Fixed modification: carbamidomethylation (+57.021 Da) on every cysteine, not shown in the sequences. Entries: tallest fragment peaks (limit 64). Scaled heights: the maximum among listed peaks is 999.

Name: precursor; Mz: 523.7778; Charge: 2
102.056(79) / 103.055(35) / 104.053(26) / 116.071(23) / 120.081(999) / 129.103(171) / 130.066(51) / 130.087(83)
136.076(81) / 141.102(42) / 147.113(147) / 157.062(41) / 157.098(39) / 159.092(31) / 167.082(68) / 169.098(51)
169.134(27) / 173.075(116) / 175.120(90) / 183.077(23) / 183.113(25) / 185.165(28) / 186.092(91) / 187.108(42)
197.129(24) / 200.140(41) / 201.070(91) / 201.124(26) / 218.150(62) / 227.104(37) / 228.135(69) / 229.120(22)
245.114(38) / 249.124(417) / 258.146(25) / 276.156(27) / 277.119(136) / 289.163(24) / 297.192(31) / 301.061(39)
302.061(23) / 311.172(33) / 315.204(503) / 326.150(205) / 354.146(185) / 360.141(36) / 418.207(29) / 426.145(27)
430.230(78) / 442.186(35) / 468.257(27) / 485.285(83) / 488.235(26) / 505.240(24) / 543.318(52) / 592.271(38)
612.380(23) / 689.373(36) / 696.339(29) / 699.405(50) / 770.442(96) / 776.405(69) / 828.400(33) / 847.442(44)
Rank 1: FEAGVIDPAK
Estimated confidence: very high
Runners-up: -
Mods: none
Chemical formula: C48H75N11O15
Calculated mass: 1045.5444 Da
Error: -3.2 ppm
Explained intensity: 60%
Backbone bonds with an ion: 7 of 9
Precursor neutral mass: 1045.541 Da
Specificity: one end was not made by the enzyme
Order not shown by the fragments: F1-E2, G4-V5
Annotated peaks: 120.081 immonium F, 315.204 y_3, 249.124 a_2, 129.103 y_1-H2O, 147.113 y_1, 277.119 b_2, 770.442 y_8, 130.087 y_1-NH3, 102.056 immonium E, 430.230 y_4, 228.135 AGV internal, 218.150 y_2, 543.318 y_5, 169.098 PA internal, 699.405 y_7, 141.102 PA-CO internal, 200.140 y_2-H2O, 157.098 GV internal, 297.192 y_3-H2O, 201.124 y_2-NH3, 229.120 ID internal

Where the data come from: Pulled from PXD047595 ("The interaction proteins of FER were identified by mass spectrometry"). Taxon: Arabidopsis thaliana. Protease used: trypsin. Spectra from Q Exactive Plus, fragmentation method HCD.